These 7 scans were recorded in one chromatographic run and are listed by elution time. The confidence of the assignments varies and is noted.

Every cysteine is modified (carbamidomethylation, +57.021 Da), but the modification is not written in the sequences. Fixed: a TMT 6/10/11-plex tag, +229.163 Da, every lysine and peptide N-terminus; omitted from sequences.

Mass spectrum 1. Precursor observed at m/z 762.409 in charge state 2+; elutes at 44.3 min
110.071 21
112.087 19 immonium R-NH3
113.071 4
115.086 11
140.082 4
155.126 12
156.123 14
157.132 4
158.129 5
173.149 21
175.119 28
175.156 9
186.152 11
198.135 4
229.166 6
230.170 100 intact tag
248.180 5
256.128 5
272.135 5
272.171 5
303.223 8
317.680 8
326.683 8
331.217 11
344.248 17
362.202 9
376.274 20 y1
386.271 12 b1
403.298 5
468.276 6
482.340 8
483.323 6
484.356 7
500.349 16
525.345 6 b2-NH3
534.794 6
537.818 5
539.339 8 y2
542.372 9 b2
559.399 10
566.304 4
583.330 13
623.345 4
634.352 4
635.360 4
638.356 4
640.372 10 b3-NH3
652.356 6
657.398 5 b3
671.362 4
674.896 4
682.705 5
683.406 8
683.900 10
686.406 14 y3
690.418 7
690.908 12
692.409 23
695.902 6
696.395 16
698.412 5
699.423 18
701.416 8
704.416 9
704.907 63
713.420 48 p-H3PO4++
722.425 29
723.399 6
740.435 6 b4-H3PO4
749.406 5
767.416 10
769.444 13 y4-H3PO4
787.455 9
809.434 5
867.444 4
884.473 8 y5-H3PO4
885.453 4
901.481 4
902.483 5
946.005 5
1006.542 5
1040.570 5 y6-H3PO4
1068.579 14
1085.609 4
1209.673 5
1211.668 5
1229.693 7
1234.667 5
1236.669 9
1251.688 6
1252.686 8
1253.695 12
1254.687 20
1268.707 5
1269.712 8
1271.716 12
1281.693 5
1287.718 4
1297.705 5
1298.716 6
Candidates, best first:
- RRDT(ph)FYK (confident)

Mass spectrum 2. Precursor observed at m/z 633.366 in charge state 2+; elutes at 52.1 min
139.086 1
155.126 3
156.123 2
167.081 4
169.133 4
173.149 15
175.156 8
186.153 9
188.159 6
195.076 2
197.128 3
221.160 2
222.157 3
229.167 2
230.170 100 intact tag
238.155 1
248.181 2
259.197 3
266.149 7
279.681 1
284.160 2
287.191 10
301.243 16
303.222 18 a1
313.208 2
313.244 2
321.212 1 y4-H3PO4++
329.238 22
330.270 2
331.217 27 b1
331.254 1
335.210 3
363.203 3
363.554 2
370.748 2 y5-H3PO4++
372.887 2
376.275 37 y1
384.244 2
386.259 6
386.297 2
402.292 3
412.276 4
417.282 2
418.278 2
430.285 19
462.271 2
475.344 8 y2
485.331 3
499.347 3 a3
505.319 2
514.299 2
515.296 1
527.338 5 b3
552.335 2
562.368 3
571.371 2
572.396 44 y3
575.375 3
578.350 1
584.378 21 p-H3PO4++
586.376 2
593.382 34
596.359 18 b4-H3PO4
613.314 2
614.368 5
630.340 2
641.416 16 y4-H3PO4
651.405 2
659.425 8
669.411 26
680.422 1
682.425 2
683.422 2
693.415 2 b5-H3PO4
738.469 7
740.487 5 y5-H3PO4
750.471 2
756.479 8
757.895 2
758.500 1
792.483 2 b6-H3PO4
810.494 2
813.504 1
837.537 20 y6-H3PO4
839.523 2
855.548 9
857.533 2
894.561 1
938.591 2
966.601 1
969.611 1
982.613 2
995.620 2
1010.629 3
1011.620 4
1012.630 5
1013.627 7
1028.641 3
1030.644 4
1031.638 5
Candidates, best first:
- TPVS(ph)PVK (confident)

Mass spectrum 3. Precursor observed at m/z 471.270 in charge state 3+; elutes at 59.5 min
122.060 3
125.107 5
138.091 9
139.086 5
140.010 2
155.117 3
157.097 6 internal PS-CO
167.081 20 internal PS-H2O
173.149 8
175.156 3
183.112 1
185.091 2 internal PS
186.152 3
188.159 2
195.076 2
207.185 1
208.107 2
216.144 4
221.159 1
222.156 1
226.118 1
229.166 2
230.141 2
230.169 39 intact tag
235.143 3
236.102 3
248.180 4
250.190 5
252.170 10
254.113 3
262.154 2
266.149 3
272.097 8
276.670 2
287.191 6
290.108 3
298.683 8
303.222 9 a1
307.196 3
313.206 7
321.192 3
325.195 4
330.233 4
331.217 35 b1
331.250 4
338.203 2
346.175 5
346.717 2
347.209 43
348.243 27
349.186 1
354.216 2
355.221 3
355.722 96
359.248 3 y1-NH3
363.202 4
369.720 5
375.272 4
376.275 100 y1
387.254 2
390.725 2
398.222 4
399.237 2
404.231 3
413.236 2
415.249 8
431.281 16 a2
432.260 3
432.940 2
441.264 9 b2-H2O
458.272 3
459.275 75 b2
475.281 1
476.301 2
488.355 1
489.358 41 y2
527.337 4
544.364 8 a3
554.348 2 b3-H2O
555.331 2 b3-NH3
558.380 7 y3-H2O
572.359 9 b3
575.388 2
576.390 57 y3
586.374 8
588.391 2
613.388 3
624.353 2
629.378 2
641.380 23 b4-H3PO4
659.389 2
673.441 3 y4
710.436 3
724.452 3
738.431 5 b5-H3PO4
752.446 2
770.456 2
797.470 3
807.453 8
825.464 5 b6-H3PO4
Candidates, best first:
- TQLS(ph)PSIK (confident)

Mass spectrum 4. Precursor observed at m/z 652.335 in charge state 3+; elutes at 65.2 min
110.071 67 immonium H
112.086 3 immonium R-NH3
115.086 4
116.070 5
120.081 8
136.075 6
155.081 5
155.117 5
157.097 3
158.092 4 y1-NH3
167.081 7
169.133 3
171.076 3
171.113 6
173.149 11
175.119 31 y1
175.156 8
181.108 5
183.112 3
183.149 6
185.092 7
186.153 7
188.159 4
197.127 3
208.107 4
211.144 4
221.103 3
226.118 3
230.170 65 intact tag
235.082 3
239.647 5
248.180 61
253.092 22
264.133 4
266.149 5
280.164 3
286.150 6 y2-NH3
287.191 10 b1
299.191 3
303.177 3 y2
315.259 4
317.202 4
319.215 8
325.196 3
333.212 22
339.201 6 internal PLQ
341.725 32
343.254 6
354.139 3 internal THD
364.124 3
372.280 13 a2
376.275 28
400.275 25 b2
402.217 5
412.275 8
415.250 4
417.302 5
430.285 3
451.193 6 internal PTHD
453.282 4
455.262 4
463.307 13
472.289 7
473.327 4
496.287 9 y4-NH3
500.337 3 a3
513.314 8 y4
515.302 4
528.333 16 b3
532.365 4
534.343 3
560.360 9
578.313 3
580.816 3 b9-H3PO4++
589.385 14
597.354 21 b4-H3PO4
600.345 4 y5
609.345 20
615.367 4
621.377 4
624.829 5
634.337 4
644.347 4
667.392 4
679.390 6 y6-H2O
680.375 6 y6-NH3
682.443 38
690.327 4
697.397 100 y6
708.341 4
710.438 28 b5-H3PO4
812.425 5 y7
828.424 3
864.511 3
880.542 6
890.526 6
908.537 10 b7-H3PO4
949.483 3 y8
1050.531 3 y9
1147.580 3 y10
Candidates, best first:
- GLQS(ph)LPTHDPSPLQR (probable)
- GLQSLPT(ph)HDPSPLQR (unlikely)

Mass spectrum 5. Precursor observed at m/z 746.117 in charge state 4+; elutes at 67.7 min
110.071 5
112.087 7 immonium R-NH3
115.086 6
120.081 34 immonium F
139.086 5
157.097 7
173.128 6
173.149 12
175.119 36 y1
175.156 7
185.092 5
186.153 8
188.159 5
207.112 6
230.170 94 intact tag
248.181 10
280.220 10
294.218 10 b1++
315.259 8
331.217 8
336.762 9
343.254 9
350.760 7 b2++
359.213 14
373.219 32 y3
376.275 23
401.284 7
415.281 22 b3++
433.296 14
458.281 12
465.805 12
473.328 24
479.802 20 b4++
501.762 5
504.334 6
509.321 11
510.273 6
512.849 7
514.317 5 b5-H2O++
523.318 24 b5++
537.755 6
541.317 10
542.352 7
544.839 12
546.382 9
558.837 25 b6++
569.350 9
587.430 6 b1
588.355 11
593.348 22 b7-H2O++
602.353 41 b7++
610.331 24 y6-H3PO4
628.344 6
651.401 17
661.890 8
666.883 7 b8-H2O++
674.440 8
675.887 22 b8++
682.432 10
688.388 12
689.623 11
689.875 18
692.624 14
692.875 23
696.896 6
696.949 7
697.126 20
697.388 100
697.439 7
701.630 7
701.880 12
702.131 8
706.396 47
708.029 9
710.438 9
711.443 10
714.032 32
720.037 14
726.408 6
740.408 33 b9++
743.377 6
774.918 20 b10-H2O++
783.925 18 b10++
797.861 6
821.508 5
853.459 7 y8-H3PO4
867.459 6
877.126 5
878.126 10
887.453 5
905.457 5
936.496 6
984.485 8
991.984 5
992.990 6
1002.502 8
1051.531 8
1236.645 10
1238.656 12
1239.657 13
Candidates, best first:
- KLEESASFESLSPS(ph)SRPAS(ph)PTR (unlikely)
- KLEESASFESLS(ph)PSSRPAS(ph)PTR (unlikely)
- KLEESASFESLS(ph)PSS(ph)RPASPTR (unlikely)
- KLEESASFESLSPS(ph)S(ph)RPASPTR (unlikely)

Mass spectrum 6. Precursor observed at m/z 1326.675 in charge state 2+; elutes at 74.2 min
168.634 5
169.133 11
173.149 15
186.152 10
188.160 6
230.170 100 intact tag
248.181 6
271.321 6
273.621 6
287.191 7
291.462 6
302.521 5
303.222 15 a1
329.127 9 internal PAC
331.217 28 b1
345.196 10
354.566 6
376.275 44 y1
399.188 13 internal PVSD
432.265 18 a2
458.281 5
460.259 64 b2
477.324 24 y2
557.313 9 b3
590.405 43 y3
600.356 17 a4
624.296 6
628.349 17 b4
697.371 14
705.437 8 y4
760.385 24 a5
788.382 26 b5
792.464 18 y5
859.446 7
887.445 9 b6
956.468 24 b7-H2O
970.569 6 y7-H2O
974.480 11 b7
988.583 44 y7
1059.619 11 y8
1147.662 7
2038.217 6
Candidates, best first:
- TEPACVSPIQNS(ph)APVSDLTK (likely)
- TEPACVS(ph)PIQNSAPVSDLTK (unlikely)

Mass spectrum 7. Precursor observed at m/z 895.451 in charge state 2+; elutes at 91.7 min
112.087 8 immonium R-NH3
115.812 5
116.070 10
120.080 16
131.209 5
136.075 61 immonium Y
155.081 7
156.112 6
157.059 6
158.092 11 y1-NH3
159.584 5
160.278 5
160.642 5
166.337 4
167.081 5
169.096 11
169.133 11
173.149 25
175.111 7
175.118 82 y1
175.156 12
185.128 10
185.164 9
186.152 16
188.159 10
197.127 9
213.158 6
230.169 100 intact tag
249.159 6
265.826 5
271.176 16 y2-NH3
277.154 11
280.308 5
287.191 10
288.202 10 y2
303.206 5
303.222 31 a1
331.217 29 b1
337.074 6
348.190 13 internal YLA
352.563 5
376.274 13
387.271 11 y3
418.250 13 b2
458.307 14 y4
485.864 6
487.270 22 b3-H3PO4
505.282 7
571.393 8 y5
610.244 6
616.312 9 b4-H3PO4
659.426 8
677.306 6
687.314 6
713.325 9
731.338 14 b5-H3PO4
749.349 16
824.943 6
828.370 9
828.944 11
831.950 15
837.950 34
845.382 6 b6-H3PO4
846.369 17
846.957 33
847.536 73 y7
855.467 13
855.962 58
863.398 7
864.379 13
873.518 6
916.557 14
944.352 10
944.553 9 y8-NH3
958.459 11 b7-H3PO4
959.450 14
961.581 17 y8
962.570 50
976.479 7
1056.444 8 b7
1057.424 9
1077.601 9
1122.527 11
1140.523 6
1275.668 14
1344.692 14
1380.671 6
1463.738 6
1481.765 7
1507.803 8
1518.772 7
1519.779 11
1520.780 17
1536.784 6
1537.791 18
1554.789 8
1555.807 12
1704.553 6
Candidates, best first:
- TSS(ph)EDNLYLAVLR (probable)

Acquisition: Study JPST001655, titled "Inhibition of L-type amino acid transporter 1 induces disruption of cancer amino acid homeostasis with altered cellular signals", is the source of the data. Sample from Homo sapiens. Sample conditions: material: biliary tract cancer cells; strain: KKU-100; time: 15 min; extract: Fe(III)-IMAC phosphopeptide enrichment. Proteolysis: trypsin. The measurements were made on Q Exactive.